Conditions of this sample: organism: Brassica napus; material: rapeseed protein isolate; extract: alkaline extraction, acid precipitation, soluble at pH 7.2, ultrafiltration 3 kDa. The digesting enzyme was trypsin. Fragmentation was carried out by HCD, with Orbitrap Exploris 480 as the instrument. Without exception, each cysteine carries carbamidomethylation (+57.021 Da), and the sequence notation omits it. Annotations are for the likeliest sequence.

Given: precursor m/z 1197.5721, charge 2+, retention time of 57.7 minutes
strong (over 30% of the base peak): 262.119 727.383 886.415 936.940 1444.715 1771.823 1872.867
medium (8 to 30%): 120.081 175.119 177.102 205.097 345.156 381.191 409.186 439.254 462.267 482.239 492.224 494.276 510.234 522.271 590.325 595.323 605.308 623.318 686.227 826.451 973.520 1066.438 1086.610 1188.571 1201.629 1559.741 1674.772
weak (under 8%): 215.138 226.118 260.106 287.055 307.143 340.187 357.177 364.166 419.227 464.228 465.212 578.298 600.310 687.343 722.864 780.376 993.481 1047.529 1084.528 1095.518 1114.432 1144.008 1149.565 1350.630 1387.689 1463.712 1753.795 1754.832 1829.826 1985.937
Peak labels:
175.119 → y1 +R
462.267 → y4 +SSI
590.325 → y5 +Q
727.383 → y6 +H
826.451 → y7 +V
973.520 → y8 +F
1086.610 → y9 +L
1201.629 → y10 +D
1387.689 → y12 +GE
1444.715 → y13 +G
722.864 → y13^2
1559.741 → y14 +D
780.376 → y14^2
1674.772 → y15 +D
1771.823 → y16 +P
886.415 → y16^2
1872.867 → y17 +T
936.940 → y17^2
1985.937 → y18 +I
993.481 → y18^2
1095.518 → y20^2 +GF
205.097 → b2 +GF
262.119 → b3 +G
409.186 → b4 +F
522.271 → b5 +I
623.318 → b6 +T
605.308 → b6-H2O
177.102 → a2
381.191 → a4
494.276 → a5
595.323 → a6
1188.571 → precursor-H2O^2
215.138 → internal IT
419.227 → internal GFIT
120.081 → imm(F)
Interpretation: GFGFITPDDGGEDLFVHQSSIR
Match probability: 99%
Modified residues: none | Chemical formula: C107H156N28O35 | Intensity explained: 79% | Stretches of unproven order: G1-F2, G11-E12, S19-I21